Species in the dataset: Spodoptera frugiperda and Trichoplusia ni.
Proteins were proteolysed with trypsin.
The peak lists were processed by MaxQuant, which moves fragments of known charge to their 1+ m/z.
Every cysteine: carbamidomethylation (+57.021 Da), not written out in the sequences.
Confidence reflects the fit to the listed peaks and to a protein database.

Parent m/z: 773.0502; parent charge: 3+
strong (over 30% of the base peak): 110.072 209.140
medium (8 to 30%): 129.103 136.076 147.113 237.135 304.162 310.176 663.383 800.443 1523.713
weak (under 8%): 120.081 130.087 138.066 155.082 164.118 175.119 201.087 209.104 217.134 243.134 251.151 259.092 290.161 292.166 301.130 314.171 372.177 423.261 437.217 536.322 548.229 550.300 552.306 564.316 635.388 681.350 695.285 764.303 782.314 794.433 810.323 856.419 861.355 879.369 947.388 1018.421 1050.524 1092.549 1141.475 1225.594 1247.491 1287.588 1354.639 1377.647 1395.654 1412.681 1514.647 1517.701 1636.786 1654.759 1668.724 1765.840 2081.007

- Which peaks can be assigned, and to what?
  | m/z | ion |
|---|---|
| 147.113 | y1 |
| 310.176 | y2 |
| 423.261 | y3 |
| 552.306 | y4 |
| 681.350 | y5 |
| 794.433 | y6 |
| 1225.594 | y10 |
| 1354.639 | y11 |
| 1517.701 | y12 |
| 1654.759 | y13 |
| 2081.007 | y17 |
| 237.135 | b2 |
| 437.217 | b4 |
| 550.300 | b5 |
| 663.383 | b6 |
| 800.443 | b7 |
| 1092.549 | b9 |
| 1395.654 | b12 |
| 1523.713 | b13 |
| 1636.786 | b14 |
| 1765.840 | b15 |
| 129.103 | y1-H2O |
| 130.087 | y1-NH3 |
| 292.166 | y2-H2O |
| 290.161 | b3-H2O |
| 1377.647 | b12-H2O |
| 209.140 | a2 |
| 635.388 | a6 |
| 201.087 | internal-AE |
| 243.134 | internal-EL |
| 251.151 | internal-LH |
| 259.092 | internal-EE |
| 301.130 | internal-HY |
| 314.171 | internal-AEL |
| 372.177 | internal-LEE |
| 110.072 | immonium H |
| 136.076 | immonium Y |

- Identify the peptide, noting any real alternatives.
  HVAELLHYESSEQLEELYK
Est. probability: 0.99

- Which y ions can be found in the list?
  y1, y2, y3, y4, y5, y6, y10, y11, y12, y13 and y17.

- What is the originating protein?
  Eukaryotic translation initiation factor 2 subunit 1 (LOC118277519, Q8I6Y8, Spodoptera frugiperda), residues 113 to 131 (not unique: other genes encoding it, 1).

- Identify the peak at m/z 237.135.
  m/z 237.135 is identified as b2, representing the first 2 residues (HV), charge 1+.

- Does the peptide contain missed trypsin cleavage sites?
  No, none.